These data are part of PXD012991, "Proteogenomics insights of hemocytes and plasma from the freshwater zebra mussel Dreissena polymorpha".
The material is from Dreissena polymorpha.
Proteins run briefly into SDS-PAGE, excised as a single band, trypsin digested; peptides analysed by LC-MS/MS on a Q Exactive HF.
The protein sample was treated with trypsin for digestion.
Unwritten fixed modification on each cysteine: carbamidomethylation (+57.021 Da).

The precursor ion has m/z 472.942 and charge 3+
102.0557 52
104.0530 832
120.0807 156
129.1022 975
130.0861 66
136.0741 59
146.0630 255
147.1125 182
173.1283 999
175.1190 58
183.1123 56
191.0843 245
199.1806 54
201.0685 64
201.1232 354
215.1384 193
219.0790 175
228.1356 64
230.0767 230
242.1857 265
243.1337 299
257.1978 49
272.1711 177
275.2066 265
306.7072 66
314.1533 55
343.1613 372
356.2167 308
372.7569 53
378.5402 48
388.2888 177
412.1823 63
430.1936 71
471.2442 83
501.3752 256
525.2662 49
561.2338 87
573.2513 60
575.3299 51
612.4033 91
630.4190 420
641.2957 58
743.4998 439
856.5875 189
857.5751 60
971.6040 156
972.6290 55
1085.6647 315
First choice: MSLNDLIELLKK
Posterior probability: 99%
Chemical formula: C63H113N15O19S
Calculated mass: 1415.8058 Da
Backbone bonds with an ion: 10 of 11
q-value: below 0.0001
Residues whose order the peaks leave open: M1-S2
Peak identities:
  173.1283 SL-CO internal
  129.1022 y1-H2O
  104.0530 imm M
  743.4998 y6
  630.4190 y5
  343.1613 LND internal
  201.1232 SL internal
  1085.6647 y9
  356.2167 LIE internal
  243.1337 IE internal
  242.1857 LK internal
  275.2066 y2
  501.3752 y4
  191.0843 a2
  230.0767 ND internal
  215.1384 IE-CO internal
  856.5875 y7
  147.1125 y1
  388.2888 y3
  219.0790 b2
  971.6040 y8
  612.4033 y5-H2O
  561.2338 b5
  471.2442 DLIE internal
  430.1936 SLND internal
  306.7072 y5-H2O^2
  130.0861 y1-NH3
  201.0685 b2-H2O
  228.1356 LN internal
  183.1123 SL-H2O internal
  314.1533 b3-H2O
  102.0557 imm E
  257.1978 y2-H2O